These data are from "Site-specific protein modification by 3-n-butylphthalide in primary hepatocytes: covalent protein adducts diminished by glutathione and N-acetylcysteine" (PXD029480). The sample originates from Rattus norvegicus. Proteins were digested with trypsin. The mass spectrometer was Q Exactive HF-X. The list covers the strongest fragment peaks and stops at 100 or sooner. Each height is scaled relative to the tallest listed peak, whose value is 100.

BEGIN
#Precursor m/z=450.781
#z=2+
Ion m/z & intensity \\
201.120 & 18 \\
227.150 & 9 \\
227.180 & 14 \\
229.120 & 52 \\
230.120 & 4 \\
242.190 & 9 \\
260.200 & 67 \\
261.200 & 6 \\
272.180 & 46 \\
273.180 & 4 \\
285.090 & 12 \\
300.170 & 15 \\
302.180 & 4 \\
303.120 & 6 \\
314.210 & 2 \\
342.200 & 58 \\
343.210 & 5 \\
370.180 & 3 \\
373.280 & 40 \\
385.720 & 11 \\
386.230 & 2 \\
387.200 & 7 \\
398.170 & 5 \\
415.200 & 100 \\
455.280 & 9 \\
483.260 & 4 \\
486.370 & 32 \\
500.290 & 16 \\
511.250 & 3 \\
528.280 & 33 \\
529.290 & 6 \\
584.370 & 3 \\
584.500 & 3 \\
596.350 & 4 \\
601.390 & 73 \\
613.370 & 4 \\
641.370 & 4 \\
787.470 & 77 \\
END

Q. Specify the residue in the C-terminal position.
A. Lysine, written K.

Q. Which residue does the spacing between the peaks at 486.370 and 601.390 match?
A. A residue mass of 115.027, that of aspartate (D), matches the observed gap of 115.020.

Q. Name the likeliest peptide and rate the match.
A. IWDIILK (confidence 98%)

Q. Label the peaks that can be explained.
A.
internal-DI	229.120
y2	260.200
b2	300.170
internal-DII	342.200
y3	373.280
a3	387.200
b3	415.200
y4	486.370
b4	528.280
y5-NH3	584.370
y5	601.390
a5	613.370
b5	641.370
y6	787.470

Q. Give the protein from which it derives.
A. Fatty-acid amide hydrolase 1 (Faah, P97612), residues 530 to 536; number of other genes with the same peptide: 5.

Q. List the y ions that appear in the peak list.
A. y2, y3, y4, y5 and y6.

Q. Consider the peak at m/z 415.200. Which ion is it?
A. The ion b3 accounts for m/z 415.200: the first 3 residues (IWD), charge 1+.